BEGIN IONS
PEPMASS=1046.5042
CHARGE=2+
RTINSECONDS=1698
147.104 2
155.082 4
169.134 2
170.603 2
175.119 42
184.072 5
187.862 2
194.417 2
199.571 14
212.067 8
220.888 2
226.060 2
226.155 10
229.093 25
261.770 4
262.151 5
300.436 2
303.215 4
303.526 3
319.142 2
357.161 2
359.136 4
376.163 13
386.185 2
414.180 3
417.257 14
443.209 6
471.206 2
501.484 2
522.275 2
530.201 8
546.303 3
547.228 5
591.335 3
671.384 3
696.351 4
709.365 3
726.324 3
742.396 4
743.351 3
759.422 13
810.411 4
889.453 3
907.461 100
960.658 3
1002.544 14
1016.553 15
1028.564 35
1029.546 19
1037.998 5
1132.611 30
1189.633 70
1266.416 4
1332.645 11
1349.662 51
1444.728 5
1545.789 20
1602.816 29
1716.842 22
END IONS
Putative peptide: NNFNGPVC[Carbamidomethyl]GPKPTYENKR
Certainty: high
Modified residues: carbamidomethylation on C8 | Molecular formula: C90H138N28O28S | Calculated mass: 2090.9956 Da | Backbone bonds with an ion: 14 of 17 | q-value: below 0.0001 | Neutral mass: 2090.994 Da | Residues whose order the peaks leave open: P6-V7, P10-K11
Fragment assignments: 155.082 -> internal-GP | 175.119 -> y1 | 212.067 -> b2-NH3 | 226.155 -> internal-PK | 229.093 -> b2 | 303.215 -> y2 | 319.142 -> internal-FNG | 357.161 -> internal-PVC[Carbamidomethyl] | 359.136 -> b3-NH3 | 376.163 -> b3 | 414.180 -> internal-GPVC[Carbamidomethyl] | 417.257 -> y3 | 443.209 -> internal-C[Carbamidomethyl]GPK | 530.201 -> b5-NH3 | 546.303 -> y4 | 547.228 -> b5 | 709.365 -> y5 | 726.324 -> b7-NH3 | 743.351 -> b7 | 810.411 -> y6 | 889.453 -> y7-H2O | 907.461 -> y7 | 1037.998 -> precursor-NH3++ | 1132.611 -> y9 | 1189.633 -> y10 | 1332.645 -> y11-NH3 | 1349.662 -> y11 | 1545.789 -> y13 | 1602.816 -> y14 | 1716.842 -> y15

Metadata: organism=Schistosoma mansoni. Sample details: material: esophageal fragment; time: adult, 45 days after mouse infection. Proteins were digested with trypsin.